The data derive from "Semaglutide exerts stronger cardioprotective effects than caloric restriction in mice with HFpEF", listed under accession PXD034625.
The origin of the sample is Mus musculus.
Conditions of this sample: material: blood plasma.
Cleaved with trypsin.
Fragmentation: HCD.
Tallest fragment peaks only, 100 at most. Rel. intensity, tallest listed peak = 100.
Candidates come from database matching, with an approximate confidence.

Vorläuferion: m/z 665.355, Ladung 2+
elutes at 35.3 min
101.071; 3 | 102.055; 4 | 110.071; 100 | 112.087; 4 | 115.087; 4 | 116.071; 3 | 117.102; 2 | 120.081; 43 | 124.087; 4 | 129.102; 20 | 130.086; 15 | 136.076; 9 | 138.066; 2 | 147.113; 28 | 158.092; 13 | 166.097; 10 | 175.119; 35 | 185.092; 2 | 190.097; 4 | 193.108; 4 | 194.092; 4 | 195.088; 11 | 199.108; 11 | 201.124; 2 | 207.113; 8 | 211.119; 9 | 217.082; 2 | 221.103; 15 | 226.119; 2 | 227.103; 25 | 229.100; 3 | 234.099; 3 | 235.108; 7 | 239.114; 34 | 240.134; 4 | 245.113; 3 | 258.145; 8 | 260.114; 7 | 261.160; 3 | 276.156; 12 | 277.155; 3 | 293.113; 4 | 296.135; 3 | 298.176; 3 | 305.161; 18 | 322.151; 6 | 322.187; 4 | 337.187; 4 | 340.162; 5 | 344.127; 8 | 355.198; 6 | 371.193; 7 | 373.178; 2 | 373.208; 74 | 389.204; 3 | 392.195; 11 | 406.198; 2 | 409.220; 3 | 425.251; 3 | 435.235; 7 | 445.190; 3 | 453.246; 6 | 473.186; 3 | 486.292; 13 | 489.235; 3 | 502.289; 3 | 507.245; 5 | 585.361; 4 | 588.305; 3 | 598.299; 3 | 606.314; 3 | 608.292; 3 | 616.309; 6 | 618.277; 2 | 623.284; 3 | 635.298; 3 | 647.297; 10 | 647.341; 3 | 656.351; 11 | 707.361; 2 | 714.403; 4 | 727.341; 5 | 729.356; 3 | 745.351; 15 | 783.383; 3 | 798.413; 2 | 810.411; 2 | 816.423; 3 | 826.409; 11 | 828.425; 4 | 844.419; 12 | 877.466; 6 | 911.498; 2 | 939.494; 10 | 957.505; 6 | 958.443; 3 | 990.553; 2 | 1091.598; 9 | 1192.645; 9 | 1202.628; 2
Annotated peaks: no assignments
Rank 1: none found
Measured neutral mass: 1328.695 Da